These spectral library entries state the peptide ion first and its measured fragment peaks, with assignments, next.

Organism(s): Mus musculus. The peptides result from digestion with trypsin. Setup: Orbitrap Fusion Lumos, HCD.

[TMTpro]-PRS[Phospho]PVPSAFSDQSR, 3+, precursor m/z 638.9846
(994.458,1000)(y9) (314.198,722)(b3-H3PO4^2+) (447.250,682) (612.329,616)
(1190.579,594)(y11) (606.325,567)(precursor-H3PO4^3+) (363.187,525)(b3^2+) (390.210,487)(y3)
(541.309,473) (830.924,376) (398.262,351) (451.320,273)
(305.214,263)(intact tag) (230.170,241) (839.928,224) (388.251,223)
(589.385,217) (175.119,193)(y1) (407.267,187) (461.247,180)(b5^2+)
(279.688,178)(b2^2+) (897.406,174)(y8) (790.518,170) (810.374,162)(y7)
(830.422,146) (828.916,145) (349.189,144) (388.288,133)
(739.336,130)(y6) (272.172,118) (627.390,102)(b3-H3PO4) (592.269,101)(y5)
(497.733,99)(y9^2+) (110.071,99) (977.439,97)(y9-NH3) (976.450,93)(y9-H2O)
(838.424,87) (300.201,82) (822.915,80) (169.133,80)
(340.214,79) (610.363,78) (421.265,78) (178.374,76)
(389.748,75) (598.391,74) (288.692,71) (548.372,69)
(789.514,67) (288.203,66) (1259.604,65)(y12-H3PO4) (1021.638,65)
(238.118,64) (136.062,63) (821.915,62) (714.382,62)(b11-H3PO4^2+)
(323.225,61) (539.820,60)(b8-H3PO4^2+) (813.528,60) (233.180,58)
(673.324,58) (185.092,57)(PS internal) (763.372,57)(b11^2+) (837.922,55)
Posterior probability: 99%

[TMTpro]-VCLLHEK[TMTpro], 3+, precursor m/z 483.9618
(620.375,1000)(b3) (110.071,908)(H immonium) (580.362,795)(y2) (733.458,766)(b4)
(507.291,578)(b2) (451.319,576)(y1) (359.214,434)(y3^2+) (717.420,362)(y3)
(592.380,246)(a3) (404.282,236)(b1) (178.372,184) (305.214,151)(intact tag)
(433.290,141) (562.351,125)(y2-H2O) (705.464,116)(a4) (230.170,108)
(647.379,92) (388.287,92) (267.108,91)(HE internal) (469.817,84)
(645.872,70) (435.763,68)(b5^2+) (619.372,65) (433.783,62)
(241.082,61) (376.287,60)(a1) (239.114,55)(HE-CO internal) (830.505,54)(y4)
(1129.596,52) (645.371,49) (1137.626,47) (450.315,45)
(732.455,45) (285.119,44) (586.387,44) (249.098,44)(HE-H2O internal)
(418.298,44) (233.180,43) (419.293,43) (187.071,43)
(341.204,37) (561.298,36) (226.118,34) (560.297,34)
(579.359,34) (1046.591,33)(y6) (226.082,32) (327.130,32)
(500.284,32)(b6^2+) (870.514,32)(b5) (136.076,32) (506.287,32)
(120.081,31) (244.092,30) (166.061,30) (557.284,29)
(1139.634,29) (1141.635,29) (415.756,29)(y4^2+) (514.793,28)(y6-H2O^2+)
(479.297,28)(a2) (397.772,28) (1135.620,27) (258.145,27)
Posterior probability: 99%